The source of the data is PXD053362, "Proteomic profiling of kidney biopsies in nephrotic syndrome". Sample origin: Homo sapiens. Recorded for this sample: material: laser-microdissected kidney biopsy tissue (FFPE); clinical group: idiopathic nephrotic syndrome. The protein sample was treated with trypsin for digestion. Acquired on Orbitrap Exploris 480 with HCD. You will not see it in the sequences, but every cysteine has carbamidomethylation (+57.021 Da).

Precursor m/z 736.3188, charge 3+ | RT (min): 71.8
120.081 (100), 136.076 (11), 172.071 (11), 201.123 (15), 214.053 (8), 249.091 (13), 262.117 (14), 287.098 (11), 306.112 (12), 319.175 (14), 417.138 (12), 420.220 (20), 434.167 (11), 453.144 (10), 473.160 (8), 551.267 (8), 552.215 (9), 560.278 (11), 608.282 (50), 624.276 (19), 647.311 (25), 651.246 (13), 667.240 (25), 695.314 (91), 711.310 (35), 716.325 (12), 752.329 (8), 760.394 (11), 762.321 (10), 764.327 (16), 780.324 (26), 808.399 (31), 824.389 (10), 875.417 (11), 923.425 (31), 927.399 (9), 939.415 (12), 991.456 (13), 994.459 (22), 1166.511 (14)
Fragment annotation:
| m/z | ion |
|---|---|
| 319.175 | y3 +GSR |
| 420.220 | y4 +T |
| 608.282 | y6 +GM |
| 695.314 | y7 +S |
| 808.399 | y8 +L |
| 923.425 | y9 +D |
| 994.459 | y10 +A |
| 1166.511 | y12 +GD |
| 249.091 | b2 +TM[Oxidation] |
| 306.112 | b3 +G |
| 453.144 | b4 +M[Oxidation] |
| 552.215 | b5 +V |
| 667.240 | b6 +D |
| 780.324 | b7 +I |
| 927.399 | b8 +F |
| 716.325 | b7-CH4SO |
| 762.321 | b7-H2O |
| 752.329 | a7 |
| 172.071 | int NG |
| 201.123 | int LS |
| 262.117 | int FN |
| 287.098 | int NGD |
| 434.167 | int FNGD |
| 120.081 | immonium F |
Call: TM[Oxidation]GM[Oxidation]VDIFNGDADLSGMTGSR (0.99)
Mods: oxidation on M2 and oxidation on M4; Monoisotopic mass: 2205.9341 Da; Mass error: +0.2 ppm; Backbone bonds with an ion: 15 of 20; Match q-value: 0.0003; Protein: Serpin B3 (SERPINB3, P29508); Position in protein: 301-321; Protein's organism: Homo sapiens; Order not fixed by the main ion series: T1-M2, G10-D11, G16-M17, G19-R21